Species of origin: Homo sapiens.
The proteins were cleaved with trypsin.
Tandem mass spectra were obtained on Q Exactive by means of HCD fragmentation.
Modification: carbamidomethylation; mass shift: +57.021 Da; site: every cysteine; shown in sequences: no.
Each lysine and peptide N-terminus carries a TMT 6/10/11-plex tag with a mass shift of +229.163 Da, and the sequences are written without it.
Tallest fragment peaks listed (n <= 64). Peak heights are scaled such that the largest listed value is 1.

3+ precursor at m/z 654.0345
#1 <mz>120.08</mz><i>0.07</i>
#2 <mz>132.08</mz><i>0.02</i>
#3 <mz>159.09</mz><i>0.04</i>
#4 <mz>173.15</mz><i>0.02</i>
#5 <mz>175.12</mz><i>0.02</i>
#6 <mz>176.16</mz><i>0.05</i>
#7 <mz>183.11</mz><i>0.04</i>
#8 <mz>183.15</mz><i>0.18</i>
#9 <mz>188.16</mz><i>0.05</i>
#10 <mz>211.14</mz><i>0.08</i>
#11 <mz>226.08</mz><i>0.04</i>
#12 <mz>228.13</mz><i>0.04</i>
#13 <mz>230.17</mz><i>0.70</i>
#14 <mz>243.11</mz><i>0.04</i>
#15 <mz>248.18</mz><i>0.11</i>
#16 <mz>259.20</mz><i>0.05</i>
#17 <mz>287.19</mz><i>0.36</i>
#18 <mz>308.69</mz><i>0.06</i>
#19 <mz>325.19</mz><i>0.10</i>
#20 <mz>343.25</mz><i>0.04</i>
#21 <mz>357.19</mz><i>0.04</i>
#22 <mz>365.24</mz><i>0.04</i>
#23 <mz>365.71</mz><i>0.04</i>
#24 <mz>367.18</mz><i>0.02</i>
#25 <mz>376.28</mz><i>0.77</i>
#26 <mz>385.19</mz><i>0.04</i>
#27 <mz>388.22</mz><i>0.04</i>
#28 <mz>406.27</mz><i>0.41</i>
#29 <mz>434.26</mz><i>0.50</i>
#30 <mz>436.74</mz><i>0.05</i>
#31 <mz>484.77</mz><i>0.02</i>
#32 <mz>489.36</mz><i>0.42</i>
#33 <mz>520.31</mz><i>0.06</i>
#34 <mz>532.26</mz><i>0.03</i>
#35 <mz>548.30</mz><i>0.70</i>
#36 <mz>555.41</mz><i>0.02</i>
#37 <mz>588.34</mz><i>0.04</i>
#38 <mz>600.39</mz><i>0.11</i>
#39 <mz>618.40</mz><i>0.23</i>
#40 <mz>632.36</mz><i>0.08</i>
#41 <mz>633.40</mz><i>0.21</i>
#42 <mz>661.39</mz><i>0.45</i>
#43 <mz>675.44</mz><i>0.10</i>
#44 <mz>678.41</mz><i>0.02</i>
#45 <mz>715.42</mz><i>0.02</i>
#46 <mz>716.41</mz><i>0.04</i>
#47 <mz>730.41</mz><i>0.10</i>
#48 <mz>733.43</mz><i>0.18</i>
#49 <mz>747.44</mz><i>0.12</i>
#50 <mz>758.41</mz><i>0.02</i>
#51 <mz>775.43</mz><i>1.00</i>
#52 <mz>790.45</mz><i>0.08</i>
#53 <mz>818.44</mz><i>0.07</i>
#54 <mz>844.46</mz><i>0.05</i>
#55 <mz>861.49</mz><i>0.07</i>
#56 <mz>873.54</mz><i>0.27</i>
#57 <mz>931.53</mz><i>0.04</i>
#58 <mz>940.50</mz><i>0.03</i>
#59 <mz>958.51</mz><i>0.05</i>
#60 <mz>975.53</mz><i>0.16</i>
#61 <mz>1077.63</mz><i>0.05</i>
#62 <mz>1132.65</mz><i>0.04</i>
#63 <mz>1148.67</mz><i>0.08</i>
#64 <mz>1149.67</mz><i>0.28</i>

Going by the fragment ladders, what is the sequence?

The 3+ precursor ion, m/z 654.0345, has neutral mass 1959.082 Da.

y series, read from the C-terminus, beginning at water plus a proton (19.018):
y1 376.28: +357.26 = K(+229.16)
y2 489.36: +113.08 = L/I
y3 618.40: +129.04 = E
y4 733.43: +115.03 = D
y5 861.49: +128.06 = Q
y6 975.53: +114.04 = N
From the last y ion up to MH+: 984.56 = unidentified residues

Reading from the N-terminal end, the b series starts at a proton (1.007):
b1 287.19: +286.18 = G with the terminal +229.16
b2 434.26: +147.07 = F
b3 548.30: +114.04 = N
b4 661.39: +113.09 = L/I
b5 775.43: +114.04 = N

Given the precursor mass, the b ion at 775.43 and the y ion at 975.53 break bonds that are 210.14 apart: a gap consistent with L/I + P

These singly charged ions give only part of the sequence: GFNLN{210.14}NQDELK. Any L could be I.

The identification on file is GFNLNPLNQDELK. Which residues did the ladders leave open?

PL weighs 210.137, for the gap of 210.14.
Its calculated mass is 1959.083 Da, and the precursor gives 1959.082.

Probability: 0.99
Fragment annotation: 120.08 is imm(F), 183.15 is internal PL-28, 211.14 is internal PL, 228.13 is internal NL, 230.17 is intact tag, 243.11 is internal NQ, 259.20 is a1, 287.19 is b1, 325.19 is internal LNP, 376.28 is y1, 406.27 is a2, 434.26 is b2, 489.36 is y2, 520.31 is a3, 548.30 is b3, 600.39 is y3-18, 618.40 is y3, 633.40 is a4, 661.39 is b4, 715.42 is y4-18, 733.43 is y4, 747.44 is a5, 758.41 is b5-17, 775.43 is b5, 844.46 is y5-17, 861.49 is y5, 958.51 is y6-17, 975.53 is y6
Looks chimeric with: GFPTWLK (2+), giving 632.36 is b4, 675.44 is y3, 818.44 is b5, 873.54 is y5, 931.53 is b6